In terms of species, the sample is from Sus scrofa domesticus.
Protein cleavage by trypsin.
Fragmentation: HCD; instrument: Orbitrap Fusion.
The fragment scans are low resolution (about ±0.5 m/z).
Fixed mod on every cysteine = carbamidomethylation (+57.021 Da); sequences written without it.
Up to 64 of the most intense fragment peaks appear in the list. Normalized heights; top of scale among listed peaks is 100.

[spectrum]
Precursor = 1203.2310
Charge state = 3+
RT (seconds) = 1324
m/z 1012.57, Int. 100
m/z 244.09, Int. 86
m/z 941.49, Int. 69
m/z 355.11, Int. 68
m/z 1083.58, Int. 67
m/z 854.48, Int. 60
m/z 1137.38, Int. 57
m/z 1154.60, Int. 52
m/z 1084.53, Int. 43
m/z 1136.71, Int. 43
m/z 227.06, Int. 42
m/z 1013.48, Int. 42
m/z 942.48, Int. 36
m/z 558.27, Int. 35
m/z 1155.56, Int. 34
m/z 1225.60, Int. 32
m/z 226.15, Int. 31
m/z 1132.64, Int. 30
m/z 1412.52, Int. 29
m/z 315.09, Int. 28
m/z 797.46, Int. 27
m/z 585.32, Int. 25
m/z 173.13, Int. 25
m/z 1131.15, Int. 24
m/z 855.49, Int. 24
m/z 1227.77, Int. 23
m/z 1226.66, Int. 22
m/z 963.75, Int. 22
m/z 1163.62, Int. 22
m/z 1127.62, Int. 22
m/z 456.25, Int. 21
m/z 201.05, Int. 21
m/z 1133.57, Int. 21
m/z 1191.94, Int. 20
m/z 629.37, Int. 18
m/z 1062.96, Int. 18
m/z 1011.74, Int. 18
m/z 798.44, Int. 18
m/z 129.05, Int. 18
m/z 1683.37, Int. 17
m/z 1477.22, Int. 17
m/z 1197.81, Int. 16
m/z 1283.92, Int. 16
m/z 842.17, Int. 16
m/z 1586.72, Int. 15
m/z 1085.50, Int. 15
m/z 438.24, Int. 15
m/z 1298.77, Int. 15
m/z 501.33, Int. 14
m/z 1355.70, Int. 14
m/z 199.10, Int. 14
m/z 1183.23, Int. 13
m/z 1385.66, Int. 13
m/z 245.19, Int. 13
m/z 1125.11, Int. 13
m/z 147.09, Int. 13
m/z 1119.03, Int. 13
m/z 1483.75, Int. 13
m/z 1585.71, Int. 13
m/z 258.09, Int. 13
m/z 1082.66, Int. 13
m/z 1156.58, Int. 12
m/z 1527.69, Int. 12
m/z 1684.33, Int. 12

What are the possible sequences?
- AEPEQTEGAEGKQETPKDAEQEAAAASGPAAGGEAPK (prob. 99%)

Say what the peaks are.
{"y12": 1012.57, "y2": 244.09, "y11": 941.49, "y13": 1083.58, "y10": 854.48, "y14": 1154.60, "y13 isotope": 1084.53, "y35³⁺": 1136.71, "y12 isotope": 1013.48, "y11 isotope": 942.48, "y6": 558.27, "y14 isotope": 1155.56, "y15": 1225.60, "y2-H2O": 226.15, "y30²⁺": 1412.52, "y3 or y7²⁺": 315.09, "y9": 797.46, "a2": 173.13, "y10 isotope": 855.49, "b23²⁺": 1227.77, "y15 isotope": 1226.66, "y21²⁺ or b18²⁺": 963.75, "b2": 201.05, "b22²⁺": 1191.94, "y7": 629.37, "y9 isotope": 798.44, "y1-H2O": 129.05, "y27²⁺": 1283.92, "y19²⁺ or b16²⁺": 842.17, "b15 isotope": 1586.72, "b25²⁺": 1298.77, "y5": 501.33, "b13": 1355.70, "b22-H2O²⁺": 1183.23, "y1": 147.09, "b15": 1585.71, "y32²⁺": 1527.69}

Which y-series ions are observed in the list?
y1, y2, y5, y6, y7, y9, y10, y11, y12, y13, y14, y15, y27, y30, y32 and y35.

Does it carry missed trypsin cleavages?
2, after K12 and K17.

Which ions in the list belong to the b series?
b2, b13, b15, b22, b23 and b25.

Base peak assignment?
The peak at m/z 1012.57 comes from y12, that is, the last 12 residues (ASGPAAGGEAPK), charge 1+.